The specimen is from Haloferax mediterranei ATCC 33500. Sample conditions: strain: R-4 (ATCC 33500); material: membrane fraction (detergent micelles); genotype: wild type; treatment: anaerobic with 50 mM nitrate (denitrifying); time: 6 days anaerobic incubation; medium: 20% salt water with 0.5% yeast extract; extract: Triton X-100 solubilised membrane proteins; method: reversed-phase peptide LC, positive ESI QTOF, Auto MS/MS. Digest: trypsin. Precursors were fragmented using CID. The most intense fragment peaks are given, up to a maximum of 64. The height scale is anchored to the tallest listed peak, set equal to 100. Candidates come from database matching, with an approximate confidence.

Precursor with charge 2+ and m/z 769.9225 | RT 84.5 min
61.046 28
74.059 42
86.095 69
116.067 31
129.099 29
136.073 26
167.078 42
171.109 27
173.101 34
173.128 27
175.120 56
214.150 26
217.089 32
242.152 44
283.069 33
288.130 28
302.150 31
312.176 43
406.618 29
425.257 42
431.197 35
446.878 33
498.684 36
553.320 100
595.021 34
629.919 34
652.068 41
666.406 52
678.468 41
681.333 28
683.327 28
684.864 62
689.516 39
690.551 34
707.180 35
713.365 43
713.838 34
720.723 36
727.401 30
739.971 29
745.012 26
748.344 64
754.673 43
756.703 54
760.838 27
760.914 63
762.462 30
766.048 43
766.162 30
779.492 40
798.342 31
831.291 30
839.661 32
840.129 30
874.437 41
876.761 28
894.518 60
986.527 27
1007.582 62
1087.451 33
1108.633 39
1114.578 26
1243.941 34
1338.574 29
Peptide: LGMETLDLLQIHR [0.99]
Modifications: none | Elemental formula: C67H115N19O20S | Intensity explained: 36% | Species: Haloferax mediterranei | Observed mass: 1537.830 Da | Order taken from the database: L1-G2
Identified fragments: y1 at 175.12, y2 at 312.18, y3 at 425.26, y4 at 553.32, y5 at 666.41, y6 at 779.49, y7 at 894.52, y8 at 1007.58, y9 at 1108.63, y11(2+) at 684.86, b3 at 302.15, b4 at 431.20, b9 at 986.53, b10 at 1114.58, y6-17 at 762.46, precursor-18(2+) at 760.91, Imm-T at 74.06, Imm-L/I at 86.10